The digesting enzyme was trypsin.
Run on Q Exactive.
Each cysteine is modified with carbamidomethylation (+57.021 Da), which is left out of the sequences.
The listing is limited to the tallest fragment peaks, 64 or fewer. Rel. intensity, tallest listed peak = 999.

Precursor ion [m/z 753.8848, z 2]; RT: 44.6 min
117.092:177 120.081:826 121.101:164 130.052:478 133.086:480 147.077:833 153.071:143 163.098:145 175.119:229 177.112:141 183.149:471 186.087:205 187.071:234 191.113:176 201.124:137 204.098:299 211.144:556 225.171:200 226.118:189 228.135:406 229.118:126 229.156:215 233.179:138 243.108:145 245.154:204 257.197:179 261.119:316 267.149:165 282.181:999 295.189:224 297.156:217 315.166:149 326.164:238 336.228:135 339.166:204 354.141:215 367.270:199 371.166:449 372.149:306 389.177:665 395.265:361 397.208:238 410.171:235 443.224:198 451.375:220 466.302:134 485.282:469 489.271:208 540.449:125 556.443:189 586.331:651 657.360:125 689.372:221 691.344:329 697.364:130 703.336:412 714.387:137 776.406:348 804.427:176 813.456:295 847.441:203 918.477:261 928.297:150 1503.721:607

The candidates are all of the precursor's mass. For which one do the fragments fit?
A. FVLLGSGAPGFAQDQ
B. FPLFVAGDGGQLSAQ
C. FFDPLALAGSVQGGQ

C

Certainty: firm, 99%
Peak assignments:
mz,ion
147.077,y1
204.098,y2
261.119,y3
389.177,y4
703.336,y8
410.171,b3
691.344,b6
804.427,b7
130.052,y1-17
186.087,y2-18
187.071,y2-17
243.108,y3-18
371.166,y4-18
372.149,y4-17
267.149,a2
282.181,int. PLA
297.156,int. SVQ-18
315.166,int. SVQ
395.265,int. PLAL
397.208,int. DPLA
466.302,int. PLALA
120.081,immonium F